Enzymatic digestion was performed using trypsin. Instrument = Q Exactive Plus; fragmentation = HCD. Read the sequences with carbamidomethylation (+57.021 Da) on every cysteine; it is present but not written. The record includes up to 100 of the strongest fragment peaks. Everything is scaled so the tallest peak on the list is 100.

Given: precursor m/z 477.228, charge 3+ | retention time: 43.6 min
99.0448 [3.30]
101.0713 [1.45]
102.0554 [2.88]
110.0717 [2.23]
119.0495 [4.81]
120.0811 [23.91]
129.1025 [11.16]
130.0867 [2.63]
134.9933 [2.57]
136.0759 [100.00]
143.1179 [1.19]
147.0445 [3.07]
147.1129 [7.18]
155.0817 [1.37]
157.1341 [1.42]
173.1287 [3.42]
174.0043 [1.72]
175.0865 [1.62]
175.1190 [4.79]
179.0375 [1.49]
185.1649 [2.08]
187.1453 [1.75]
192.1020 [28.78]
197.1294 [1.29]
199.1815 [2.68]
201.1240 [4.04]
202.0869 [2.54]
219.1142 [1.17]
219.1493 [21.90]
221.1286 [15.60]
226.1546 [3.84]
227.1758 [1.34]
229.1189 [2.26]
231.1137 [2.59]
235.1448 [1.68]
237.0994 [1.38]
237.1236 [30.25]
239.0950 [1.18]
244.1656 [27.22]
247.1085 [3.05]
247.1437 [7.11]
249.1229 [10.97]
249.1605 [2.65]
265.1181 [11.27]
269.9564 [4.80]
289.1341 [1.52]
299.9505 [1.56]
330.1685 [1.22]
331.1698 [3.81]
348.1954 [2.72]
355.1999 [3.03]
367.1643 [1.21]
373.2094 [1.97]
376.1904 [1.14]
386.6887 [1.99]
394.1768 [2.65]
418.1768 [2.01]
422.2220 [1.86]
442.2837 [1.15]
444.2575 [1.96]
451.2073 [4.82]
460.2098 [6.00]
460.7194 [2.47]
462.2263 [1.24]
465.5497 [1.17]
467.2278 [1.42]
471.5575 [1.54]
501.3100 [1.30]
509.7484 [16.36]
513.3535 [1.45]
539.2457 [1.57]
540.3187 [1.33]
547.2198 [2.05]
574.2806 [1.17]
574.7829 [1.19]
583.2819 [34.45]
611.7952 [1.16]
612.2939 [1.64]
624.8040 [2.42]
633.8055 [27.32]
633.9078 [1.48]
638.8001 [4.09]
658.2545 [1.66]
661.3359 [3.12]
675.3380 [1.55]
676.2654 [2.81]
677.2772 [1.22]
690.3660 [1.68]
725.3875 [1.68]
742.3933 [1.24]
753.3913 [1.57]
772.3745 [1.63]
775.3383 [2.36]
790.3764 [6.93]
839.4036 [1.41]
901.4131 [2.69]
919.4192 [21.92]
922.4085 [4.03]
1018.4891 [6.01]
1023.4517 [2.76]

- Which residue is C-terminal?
  Lysine, K.

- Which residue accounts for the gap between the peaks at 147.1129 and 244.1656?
  The observed gap, 97.0527, agrees with the residue mass of proline (P), 97.0528.

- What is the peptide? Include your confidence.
  * YTFVEECKEPK 0.99

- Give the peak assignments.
  immonium E (102.0554) | immonium F (120.0811) | y1-H2O (129.1025) | y1-NH3 (130.0867) | immonium Y (136.0759) | y1 (147.1129) | internal-VE-CO (201.1240) | internal-FV-CO (219.1493) | internal-TF-CO (221.1286) | y2-H2O (226.1546) | internal-VE (229.1189) | internal-TF-H2O (231.1137) | a2 (237.1236) | y2 (244.1656) | b2-H2O (247.1085) | internal-FV (247.1437) | internal-TF (249.1229) | b2 (265.1181) | internal-CK (289.1341) | y5^2 (331.1698) | y3-H2O (355.1999) | y3 (373.2094) | y6-H2O^2 (386.6887) | b3-H2O (394.1768) | internal-ECK (418.1768) | y7-H2O^2 (451.2073) | y7^2 (460.2098) | y8^2 (509.7484) | internal-EECK (547.2198) | y9-H2O^2 (574.2806) | y9-H2O^2+i (574.7829) | y9^2 (583.2819) | y10-H2O^2 (624.8040) | y10^2 (633.8055) | y5 (661.3359) | y6 (790.3764) | y7-H2O (901.4131) | y7 (919.4192) | y8 (1018.4891)